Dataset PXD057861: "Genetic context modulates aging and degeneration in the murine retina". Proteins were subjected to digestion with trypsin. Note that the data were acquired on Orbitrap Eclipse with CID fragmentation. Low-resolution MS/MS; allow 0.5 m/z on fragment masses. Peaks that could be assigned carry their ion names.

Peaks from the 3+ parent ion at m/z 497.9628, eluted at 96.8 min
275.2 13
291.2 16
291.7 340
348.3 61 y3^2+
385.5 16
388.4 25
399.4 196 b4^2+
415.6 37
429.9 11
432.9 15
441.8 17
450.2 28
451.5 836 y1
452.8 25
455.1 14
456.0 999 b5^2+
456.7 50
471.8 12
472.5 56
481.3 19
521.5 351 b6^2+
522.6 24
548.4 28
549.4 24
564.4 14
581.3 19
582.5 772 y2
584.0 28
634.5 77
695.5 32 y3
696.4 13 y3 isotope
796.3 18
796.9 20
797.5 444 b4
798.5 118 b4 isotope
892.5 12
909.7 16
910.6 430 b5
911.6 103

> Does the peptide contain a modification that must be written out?
Yes. Modification list: a TMTpro tag on the N-terminus and a TMTpro tag on K7.

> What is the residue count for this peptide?
The peptide is 7 residues long.

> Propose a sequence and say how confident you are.
(tmtpro)-LYSELMK(tmtpro) - fairly confident

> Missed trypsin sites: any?
None present.

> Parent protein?
Double-stranded RNA-specific adenosine deaminase (Adar, Q99MU3), residues 872 to 878.

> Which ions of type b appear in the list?
b4, b5 and b6.